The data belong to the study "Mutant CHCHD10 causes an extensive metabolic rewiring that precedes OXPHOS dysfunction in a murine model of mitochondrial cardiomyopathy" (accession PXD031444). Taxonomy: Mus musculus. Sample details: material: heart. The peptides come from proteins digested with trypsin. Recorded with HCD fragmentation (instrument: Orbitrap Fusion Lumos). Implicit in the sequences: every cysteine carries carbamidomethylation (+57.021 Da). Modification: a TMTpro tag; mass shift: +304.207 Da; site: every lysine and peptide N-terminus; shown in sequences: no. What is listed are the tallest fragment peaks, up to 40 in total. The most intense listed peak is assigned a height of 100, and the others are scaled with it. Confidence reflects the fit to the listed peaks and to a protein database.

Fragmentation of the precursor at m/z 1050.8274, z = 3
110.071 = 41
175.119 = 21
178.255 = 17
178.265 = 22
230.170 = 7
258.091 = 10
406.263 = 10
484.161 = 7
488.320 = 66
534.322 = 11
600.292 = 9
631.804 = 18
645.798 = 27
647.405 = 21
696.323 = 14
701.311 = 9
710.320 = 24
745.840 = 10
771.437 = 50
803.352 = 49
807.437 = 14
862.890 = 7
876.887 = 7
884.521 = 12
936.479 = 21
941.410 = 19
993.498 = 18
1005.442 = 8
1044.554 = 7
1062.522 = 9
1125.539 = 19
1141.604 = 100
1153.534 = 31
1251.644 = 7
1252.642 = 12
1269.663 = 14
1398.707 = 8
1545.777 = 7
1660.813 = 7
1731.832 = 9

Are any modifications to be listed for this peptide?
Modifications to report: none.

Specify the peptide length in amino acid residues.
25 residues long.

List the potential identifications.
{"TAGLCEGCHEADFEQPCLPADSLLR": "99%"}

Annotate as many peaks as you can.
[(1141.60, "y10"), (488.32, "y4"), (771.44, "y7"), (803.35, "b12^2"), (110.07, "immonium H"), (1153.53, "b8"), (645.80, "b9^2"), (710.32, "b10^2"), (647.41, "b4"), (936.48, "b6"), (175.12, "y1"), (941.41, "b14^2"), (1125.54, "a8"), (993.50, "b7"), (1269.66, "y11"), (807.44, "b5"), (884.52, "y8"), (1252.64, "y11-NH3"), (534.32, "b3"), (258.09, "internal-PC"), (745.84, "b11^2"), (406.26, "b1"), (1731.83, "y15"), (701.31, "b10-H2O^2"), (1398.71, "y12"), (1005.44, "b15^2"), (876.89, "b13^2"), (1545.78, "y13"), (1251.64, "y11-H2O"), (1660.81, "y14"), (1044.55, "y9"), (484.16, "internal-EGCH")]

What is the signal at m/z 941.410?
m/z 941.410 is assigned as b14^2, that is, the first 14 residues (TAGLCEGCHEADFE), charge 2+.